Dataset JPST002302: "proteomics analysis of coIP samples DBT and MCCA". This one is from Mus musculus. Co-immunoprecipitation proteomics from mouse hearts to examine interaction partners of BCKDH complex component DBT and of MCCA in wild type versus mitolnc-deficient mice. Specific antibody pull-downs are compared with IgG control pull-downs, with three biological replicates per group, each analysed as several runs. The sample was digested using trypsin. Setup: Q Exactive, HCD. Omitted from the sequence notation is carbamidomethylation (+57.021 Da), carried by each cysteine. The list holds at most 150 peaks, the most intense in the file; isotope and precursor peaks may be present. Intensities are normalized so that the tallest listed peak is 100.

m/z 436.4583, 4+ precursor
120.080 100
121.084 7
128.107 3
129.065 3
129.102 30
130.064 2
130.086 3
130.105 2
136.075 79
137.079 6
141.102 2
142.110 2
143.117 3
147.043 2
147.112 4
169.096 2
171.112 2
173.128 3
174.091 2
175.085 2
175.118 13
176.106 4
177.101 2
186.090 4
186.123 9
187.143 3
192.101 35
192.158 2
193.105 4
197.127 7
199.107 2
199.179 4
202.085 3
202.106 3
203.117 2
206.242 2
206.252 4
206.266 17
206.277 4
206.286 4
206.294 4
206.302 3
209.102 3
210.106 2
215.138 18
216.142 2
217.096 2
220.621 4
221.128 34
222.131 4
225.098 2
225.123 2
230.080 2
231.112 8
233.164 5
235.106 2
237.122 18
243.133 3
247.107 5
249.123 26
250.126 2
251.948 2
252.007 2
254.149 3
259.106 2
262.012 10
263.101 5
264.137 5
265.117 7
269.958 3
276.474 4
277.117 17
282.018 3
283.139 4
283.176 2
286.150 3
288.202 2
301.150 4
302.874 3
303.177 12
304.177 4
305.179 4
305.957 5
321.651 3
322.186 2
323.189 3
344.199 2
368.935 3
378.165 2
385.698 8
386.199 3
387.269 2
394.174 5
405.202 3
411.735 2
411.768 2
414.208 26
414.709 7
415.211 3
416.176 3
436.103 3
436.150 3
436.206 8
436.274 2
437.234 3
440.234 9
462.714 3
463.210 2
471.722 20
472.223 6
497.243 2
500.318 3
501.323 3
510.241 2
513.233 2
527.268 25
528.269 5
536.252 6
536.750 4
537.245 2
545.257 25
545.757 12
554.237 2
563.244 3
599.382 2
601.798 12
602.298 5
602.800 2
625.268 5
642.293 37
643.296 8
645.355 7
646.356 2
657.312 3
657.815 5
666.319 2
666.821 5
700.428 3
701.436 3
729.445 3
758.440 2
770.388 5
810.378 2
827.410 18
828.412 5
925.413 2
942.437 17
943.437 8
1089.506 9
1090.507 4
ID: YTFEIFDGKDSHQR
Confidence: 99%
Formula: C78H111N21O25
Calculated monoisotopic mass: 1741.8060 Da
Intensity explained: 70%
Cleavages seen: 12 of 13
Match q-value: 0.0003
Organism: Mus musculus
Observed mass: 1741.804 Da
Order not shown by the fragments: Y1-T2
Fragment annotation:
120.080	F immonium
121.084	F immonium 13C
136.075	Y immonium
137.079	Y immonium 13C
175.118	y1
186.123	int. GK
215.138	int. EI-CO
216.142	int. EI-CO 13C
220.621	y3^2
221.128	int. TF-CO
222.131	int. TF-CO 13C
225.098	int. SH
225.123	int. EI-H2O
231.112	int. TF-H2O
235.106	int. FD-CO
237.122	a2
243.133	int. EI
247.107	b2-H2O
249.123	int. TF
250.126	int. TF 13C
259.106	int. FE-H2O
263.101	int. FD
264.137	y4^2
265.117	b2
276.474	y7^3
277.117	int. FE
286.150	y2-NH3
301.150	int. DGK
303.177	y2
321.651	y5^2
378.165	int. TFE
385.698	y6^2
386.199	y6^2 13C
394.174	b3-H2O
405.202	y7-H2O^2
414.208	y7^2
414.709	y7^2 13C
415.211	y7^2 13C2
416.176	int. DGKD
440.234	y3
462.714	y8-H2O^2
463.210	y8-NH3^2
471.722	y8^2
472.223	y8^2 13C
510.241	y4-NH3
527.268	y4
528.269	y4 13C
536.252	y9-H2O^2
536.750	y9-H2O^2 13C
545.257	y9^2
545.757	y9^2 13C
601.798	y10^2
602.298	y10^2 13C
602.800	y10^2 13C2
625.268	y5-NH3
642.293	y5
643.296	y5 13C
657.312	y11-H2O^2
657.815	y11-H2O^2 13C
666.319	y11^2
770.388	y6
810.378	y7-NH3
827.410	y7
828.412	y7 13C
925.413	y8-NH3
942.437	y8
943.437	y8 13C
1089.506	y9
1090.507	y9 13C